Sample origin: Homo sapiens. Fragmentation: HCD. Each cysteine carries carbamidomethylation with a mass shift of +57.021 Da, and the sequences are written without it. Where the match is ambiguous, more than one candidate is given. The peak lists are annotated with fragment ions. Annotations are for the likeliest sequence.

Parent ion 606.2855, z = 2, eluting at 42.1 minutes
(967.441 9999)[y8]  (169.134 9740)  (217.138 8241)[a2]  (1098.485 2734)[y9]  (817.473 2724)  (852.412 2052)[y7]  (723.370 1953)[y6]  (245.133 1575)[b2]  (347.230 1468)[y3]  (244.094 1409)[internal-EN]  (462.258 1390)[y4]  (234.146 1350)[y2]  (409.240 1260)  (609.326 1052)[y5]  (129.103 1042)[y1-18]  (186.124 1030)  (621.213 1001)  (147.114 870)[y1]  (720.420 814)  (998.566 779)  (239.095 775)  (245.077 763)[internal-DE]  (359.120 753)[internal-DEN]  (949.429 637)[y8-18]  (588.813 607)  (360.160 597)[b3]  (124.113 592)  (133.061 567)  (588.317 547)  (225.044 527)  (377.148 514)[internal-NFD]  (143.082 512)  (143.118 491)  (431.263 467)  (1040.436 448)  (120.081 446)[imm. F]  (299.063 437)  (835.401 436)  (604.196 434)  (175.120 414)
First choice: LMDENFDLSK
Probability correct: 99%
Elemental formula: C52H82N12O19S | Theoretical neutral mass: 1210.5540 Da | Error: +2.0 ppm | Explained intensity: 61% | Bond coverage: 9 of 9 | Observed mass: 1210.556 Da | Order not shown by the fragments: none